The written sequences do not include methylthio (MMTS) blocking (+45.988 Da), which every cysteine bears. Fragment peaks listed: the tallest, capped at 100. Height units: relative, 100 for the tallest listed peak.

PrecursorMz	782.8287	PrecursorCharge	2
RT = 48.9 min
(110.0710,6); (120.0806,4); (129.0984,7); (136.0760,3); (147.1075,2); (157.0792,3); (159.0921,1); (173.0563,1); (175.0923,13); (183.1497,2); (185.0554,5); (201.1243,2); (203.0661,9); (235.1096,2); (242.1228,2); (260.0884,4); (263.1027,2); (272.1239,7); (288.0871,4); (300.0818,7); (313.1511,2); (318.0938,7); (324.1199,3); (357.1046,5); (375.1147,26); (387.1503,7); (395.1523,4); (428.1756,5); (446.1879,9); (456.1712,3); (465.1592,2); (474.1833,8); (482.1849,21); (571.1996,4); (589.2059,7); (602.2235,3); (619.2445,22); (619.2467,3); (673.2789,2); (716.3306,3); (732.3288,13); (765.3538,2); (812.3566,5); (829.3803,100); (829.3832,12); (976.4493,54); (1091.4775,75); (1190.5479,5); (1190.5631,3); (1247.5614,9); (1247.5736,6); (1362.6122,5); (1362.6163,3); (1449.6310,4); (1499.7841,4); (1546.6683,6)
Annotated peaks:
110.0710,immonium H
120.0806,immonium F
173.0563,DG internal
185.0554,b_2-H2O+
203.0661,b_2+
235.1096,DF-CO internal
260.0884,SDG internal
263.1027,DF internal
272.1239,DGV internal
300.0818,b_3-H2O+
318.0938,b_3+
324.1199,y_2+
357.1046,b_4-H2O+
375.1147,b_4+
387.1503,DGVD internal
395.1523,y_3+
446.1879,a_5+
456.1712,b_5-H2O+
465.1592,y_4-NH3+
474.1833,b_5+
482.1849,y_4+
571.1996,b_6-H2O+
589.2059,b_6+
602.2235,y_5-NH3+
619.2445,y_5+
732.3288,y_6+
812.3566,y_7-NH3+
829.3803,y_7+
976.4493,y_8+
1091.4775,y_9+
1190.5479,y_10+
1247.5614,y_11+
1449.6310,y_13+
Likeliest peptide: DSDGVDFPLHSACR 99%
Mods: only the fixed ones
Molecular formula: C64H97N19O23S2
Calculated mass: 1563.6446 Da
Bonds covered: 12 of 13
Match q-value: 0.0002

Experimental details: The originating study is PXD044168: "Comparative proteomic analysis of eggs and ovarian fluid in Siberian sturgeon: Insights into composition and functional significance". The sample was sourced from Acipenser baerii. Comparative proteomic study of eggs and ovarian fluid collected from the same five hormonally stimulated Siberian sturgeon females in the spawning season. The aim was to characterise the protein composition of both materials and identify differentially abundant proteins and their functions. The proteins had been digested by trypsin. The instrument used was Orbitrap Exploris 480.